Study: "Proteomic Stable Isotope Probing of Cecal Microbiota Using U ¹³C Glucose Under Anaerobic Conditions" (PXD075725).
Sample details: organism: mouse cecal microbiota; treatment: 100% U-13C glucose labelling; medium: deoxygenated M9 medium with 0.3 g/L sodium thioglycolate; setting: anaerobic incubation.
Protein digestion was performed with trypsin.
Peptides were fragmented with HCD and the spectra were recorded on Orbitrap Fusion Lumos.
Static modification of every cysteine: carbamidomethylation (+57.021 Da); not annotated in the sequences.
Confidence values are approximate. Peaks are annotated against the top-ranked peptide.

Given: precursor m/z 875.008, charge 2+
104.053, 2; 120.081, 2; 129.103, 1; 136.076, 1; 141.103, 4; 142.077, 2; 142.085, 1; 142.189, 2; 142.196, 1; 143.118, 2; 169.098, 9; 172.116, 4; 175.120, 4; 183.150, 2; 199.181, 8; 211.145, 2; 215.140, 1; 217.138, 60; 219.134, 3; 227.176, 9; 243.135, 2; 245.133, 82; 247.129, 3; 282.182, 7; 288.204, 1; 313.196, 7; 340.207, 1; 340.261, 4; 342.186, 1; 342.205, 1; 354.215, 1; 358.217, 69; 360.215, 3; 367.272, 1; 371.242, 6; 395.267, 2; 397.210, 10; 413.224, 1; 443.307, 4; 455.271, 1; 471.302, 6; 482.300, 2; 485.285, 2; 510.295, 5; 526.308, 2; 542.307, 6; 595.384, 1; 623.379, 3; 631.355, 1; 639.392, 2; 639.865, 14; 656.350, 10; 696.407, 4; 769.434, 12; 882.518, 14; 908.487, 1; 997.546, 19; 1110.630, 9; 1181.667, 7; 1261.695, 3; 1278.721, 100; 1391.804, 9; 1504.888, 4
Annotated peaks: 175.120 y1; 371.242 y3; 485.285 y4; 542.307 y5; 656.350 y6; 769.434 y7; 882.518 y8; 997.546 y9; 1110.630 y10; 1181.667 y11; 1278.721 y12; 639.865 y12^2; 1391.804 y13; 696.407 y13^2; 1504.888 y14; 245.133 b2; 358.217 b3; 471.302 b4; 639.392 b6; 354.215 y3-NH3; 1261.695 y12-NH3; 631.355 y12-NH3^2; 340.207 b3-H2O; 217.138 a2; 443.307 a4; 141.103 internal-PA-CO; 169.098 internal-PA; 183.150 internal-LP-CO; 199.181 internal-II-CO; 211.145 internal-LP; 227.176 internal-II; 282.182 internal-LPA; 340.261 internal-IIL; 342.205 internal-IDI; 395.267 internal-ILPA; 397.210 internal-PAID; 510.295 internal-PAIDI; 623.379 internal-PAIDIL; 104.053 Imm-M
Likeliest peptide: MIILPAIDILNGNPVR
Match probability: 99%
Close rivals: -
Molecular formula: C79H137N21O21S | Calculated monoisotopic mass: 1748.0019 Da | Share of listed intensity explained: 92% | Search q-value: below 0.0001 | Order not shown by the fragments: M1-I2, P14-V15